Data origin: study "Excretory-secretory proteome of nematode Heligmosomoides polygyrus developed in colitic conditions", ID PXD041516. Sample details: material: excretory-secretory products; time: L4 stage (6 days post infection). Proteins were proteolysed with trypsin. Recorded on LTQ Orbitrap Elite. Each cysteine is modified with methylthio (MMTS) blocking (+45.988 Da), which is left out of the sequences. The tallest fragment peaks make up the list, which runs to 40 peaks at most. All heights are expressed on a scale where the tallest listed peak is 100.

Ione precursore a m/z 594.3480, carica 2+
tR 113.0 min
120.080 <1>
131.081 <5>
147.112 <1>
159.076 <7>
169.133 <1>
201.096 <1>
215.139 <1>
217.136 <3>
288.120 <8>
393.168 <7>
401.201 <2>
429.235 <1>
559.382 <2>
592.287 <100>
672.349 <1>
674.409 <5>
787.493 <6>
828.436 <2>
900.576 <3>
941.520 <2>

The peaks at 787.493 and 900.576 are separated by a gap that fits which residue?
The separation is 113.083, consistent with leucine or isoleucine (L/I) at residue mass 113.084.

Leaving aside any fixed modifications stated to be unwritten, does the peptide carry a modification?
No reportable modification.

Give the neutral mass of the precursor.
M = (m/z − 1.00728) × 2 = 1186.681 Da.

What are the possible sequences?
SAELLDSLIVK (almost certain, 99%)

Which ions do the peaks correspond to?
ion	m/z
y1	147.112
y5	559.382
y6	674.409
y7	787.493
y8	900.576
b2	159.076
b3	288.120
b4	401.201
a2	131.081
internal LLDS	429.235

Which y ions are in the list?
y1, y5, y6, y7 and y8.

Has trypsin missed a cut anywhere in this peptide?
No site was missed.

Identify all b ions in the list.
b2, b3 and b4.